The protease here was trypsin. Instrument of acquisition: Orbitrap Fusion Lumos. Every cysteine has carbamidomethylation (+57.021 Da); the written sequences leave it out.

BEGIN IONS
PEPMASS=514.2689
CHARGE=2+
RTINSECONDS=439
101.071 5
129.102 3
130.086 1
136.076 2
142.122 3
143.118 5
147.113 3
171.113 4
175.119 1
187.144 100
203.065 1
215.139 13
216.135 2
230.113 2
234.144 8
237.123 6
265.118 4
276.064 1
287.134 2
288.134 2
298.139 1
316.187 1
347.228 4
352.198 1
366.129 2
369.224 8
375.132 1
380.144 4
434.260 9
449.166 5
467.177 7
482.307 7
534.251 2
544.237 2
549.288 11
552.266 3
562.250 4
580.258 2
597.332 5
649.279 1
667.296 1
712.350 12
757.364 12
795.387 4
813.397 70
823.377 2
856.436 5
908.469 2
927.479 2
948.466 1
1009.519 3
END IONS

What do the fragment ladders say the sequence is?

The precursor ion at m/z 514.2689 carries charge 2+, so its neutral mass is 1026.523 Da.

For the y series, read from the C-terminus and start from water plus a proton (19.018):
y1 147.113: +128.095 = K
y2 234.144: +87.031 = S
y3 347.228: +113.084 = L/I
y4 434.260: +87.032 = S
y5 549.288: +115.028 = D
y6 712.350: +163.062 = Y
y7 813.397: +101.047 = T
Going from the last y ion to the whole peptide (MH+): 214.13 = possibly L/I + T (order not shown)

For the b series, read from the N-terminus and start from a proton (1.007):
b2 215.139: +214.132 = possibly L/I + T (order not shown)
b3 316.187: +101.048 = T

Sequence with mass gaps: (214.132 Da)TYDSLSK. L is written for L/I.

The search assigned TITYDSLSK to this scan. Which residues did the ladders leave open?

Gap 214.132 -> TI (214.132)
Peptide mass: 1026.523 Da (calculated).

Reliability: 99%
Fragment annotation: 129.102: y1-18, 130.086: y1-17, 136.076: imm Y, 147.113: y1, 187.144: a2, 203.065: DS internal, 215.139: b2, 216.135: y2-18, 234.144: y2, 237.123: TY-28 internal, 265.118: TY internal, 316.187: b3, 347.228: y3, 366.129: YDS internal, 380.144: TYD internal, 434.260: y4, 467.177: TYDS internal, 549.288: y5, 712.350: y6, 795.387: y7-18, 813.397: y7, 908.469: y8-18